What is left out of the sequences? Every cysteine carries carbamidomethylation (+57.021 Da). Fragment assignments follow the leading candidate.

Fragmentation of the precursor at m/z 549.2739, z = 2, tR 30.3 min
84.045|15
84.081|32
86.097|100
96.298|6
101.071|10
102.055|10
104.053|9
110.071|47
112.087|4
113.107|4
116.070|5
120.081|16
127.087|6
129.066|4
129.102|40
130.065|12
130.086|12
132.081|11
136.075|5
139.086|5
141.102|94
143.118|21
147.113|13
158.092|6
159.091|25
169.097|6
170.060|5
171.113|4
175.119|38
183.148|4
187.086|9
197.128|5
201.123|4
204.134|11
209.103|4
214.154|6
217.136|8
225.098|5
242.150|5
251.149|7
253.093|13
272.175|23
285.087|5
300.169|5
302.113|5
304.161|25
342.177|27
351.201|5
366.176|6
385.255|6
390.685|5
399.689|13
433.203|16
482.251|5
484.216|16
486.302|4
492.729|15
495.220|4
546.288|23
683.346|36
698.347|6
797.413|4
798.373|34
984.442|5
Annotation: 175.12 -> y1, 304.16 -> y2, 433.20 -> y3, 546.29 -> y4, 683.35 -> y5, 342.18 -> y5^2+, 798.37 -> y6, 399.69 -> y6^2+, 492.73 -> y7^2+, 300.17 -> b2, 158.09 -> y1-NH3, 390.69 -> y6-H2O^2+, 484.22 -> y7-NH3^2+, 272.18 -> a2, 225.10 -> internal DH-CO, 251.15 -> internal HL, 253.09 -> internal DH, 302.11 -> internal WD, 366.18 -> internal DHL, 495.22 -> internal DHLE, 84.05 -> imm(E-H2O), 86.10 -> imm(L/I), 102.06 -> imm(E), 110.07 -> imm(H), 112.09 -> imm(R-NH3), 159.09 -> imm(W)
Match: LWDHLEER
Conf.: 99%
Mods: none
Chemical formula: C49H72N14O15
Explained intensity: 56%
Backbone bonds with an ion: 7 of 7
Neutral mass: 1096.533 Da
Residues whose order the peaks leave open: none

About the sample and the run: Material from Escherichia coli was analysed. The protein sample was treated with trypsin for digestion. Note that the data were acquired on Q Exactive with HCD fragmentation.